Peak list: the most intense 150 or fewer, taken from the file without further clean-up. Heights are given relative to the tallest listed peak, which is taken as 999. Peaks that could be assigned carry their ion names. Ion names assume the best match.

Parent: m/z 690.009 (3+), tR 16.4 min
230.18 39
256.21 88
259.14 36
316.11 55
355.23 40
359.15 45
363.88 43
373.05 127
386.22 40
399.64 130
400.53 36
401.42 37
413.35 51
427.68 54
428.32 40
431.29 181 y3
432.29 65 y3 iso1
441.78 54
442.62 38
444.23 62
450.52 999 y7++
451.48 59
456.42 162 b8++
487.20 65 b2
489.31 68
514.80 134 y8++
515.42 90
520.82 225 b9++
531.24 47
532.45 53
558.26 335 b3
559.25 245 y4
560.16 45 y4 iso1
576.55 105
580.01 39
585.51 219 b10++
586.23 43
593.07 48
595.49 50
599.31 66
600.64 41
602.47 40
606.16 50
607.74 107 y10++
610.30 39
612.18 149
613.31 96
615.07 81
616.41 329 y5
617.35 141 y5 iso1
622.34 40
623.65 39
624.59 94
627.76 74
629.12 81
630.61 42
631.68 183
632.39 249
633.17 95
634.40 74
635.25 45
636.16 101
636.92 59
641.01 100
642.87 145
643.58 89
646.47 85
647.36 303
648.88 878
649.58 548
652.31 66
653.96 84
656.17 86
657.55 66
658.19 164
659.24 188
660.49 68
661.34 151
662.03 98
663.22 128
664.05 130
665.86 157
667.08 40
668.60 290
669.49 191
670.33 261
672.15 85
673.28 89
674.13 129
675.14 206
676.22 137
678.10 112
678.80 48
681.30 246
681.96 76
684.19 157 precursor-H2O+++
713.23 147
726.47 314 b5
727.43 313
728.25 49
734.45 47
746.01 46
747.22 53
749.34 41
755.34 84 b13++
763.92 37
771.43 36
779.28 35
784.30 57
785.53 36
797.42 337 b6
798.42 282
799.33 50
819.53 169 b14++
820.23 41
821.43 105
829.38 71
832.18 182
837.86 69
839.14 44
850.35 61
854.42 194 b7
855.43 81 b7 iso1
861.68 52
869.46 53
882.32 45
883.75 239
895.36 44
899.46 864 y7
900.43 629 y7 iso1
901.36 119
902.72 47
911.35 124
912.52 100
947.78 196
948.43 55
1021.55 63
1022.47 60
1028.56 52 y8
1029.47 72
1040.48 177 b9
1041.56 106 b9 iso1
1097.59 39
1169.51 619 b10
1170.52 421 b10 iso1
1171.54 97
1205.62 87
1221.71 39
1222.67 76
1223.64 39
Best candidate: [TMT6plex]-QEAPAAGGEEPWGQQQR - 99%
Molecular formula: C85[13C]4H135N26[15N]O30; Theoretical neutral mass: 2066.9973 Da; Matched intensity: 38%; Backbone bonds with an ion: 11 of 16; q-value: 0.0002; Source protein: Protein HEXIM1 (Hexim1, Q8R409); Neutral mass: 2067.005 Da; Order not shown by the fragments: Q1-E2, P4-A5, P11-W12, Q15-R17

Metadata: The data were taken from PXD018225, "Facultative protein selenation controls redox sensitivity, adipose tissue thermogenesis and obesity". The sample was obtained from Mus musculus. Digest: trypsin. These are CID spectra acquired on LTQ Orbitrap Velos. Fragment tolerance: 0.5 m/z.